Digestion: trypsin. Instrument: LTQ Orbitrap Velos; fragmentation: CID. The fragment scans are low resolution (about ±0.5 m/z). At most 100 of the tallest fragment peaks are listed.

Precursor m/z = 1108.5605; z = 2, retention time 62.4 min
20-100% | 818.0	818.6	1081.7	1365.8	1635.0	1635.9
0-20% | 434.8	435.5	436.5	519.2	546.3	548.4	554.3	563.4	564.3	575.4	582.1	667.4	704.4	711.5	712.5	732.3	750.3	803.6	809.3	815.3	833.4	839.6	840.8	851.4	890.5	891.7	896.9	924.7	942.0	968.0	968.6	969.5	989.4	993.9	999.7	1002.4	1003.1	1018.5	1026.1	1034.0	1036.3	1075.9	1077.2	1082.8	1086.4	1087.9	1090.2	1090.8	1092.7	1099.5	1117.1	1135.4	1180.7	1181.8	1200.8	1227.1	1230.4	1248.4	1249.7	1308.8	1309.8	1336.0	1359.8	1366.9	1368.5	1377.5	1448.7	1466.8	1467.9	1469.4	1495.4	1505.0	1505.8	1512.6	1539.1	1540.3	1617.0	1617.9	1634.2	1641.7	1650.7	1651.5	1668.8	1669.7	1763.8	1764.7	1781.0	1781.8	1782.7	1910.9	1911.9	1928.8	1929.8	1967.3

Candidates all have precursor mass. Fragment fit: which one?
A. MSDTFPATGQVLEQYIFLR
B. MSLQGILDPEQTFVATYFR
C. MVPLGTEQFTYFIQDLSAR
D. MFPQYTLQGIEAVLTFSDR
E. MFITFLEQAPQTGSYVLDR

A = MSDTFPATGQVLEQYIFLR. The b and y ion matches total 26 for A, 1 for B, 4 for C, 7 for D and 6 for E.

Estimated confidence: 0.99
Peak labels:
y3 435.5
y3 iso1 436.5
y4 548.4
a5 554.3
b5-H2O 564.3
b5 582.1
y5 711.5
y5 iso1 712.5
b7-H2O 732.3
b7 750.3
y14^2+ 818.0
b8-H2O 833.4
y6 839.6
y6 iso1 840.8
b8 851.4
b9-H2O 890.5
y15^2+ 891.7
y16^2+ 942.0
y7 968.6
y7 iso1 969.5
y17^2+ 999.7
b10-H2O 1018.5
b10 1036.3
y8 1081.7
y8 iso1 1082.8
b11 1135.4
y9 1180.7
y9 iso1 1181.8
y10 1308.8
y10 iso1 1309.8
b13-H2O 1359.8
y11 1365.8
y11 iso1 1366.9
y12 1466.8
y12 iso1 1467.9
y14-H2O 1617.0
y14-NH3 1617.9
y14 1635.0
y14 iso1 1635.9
b15-H2O 1650.7
b15 1668.8
b15 iso1 1669.7
b16-H2O 1763.8
b16-H2O iso1 1764.7
b16 or y15 1781.8
b17-H2O 1910.9
b17 1928.8
b17 iso1 1929.8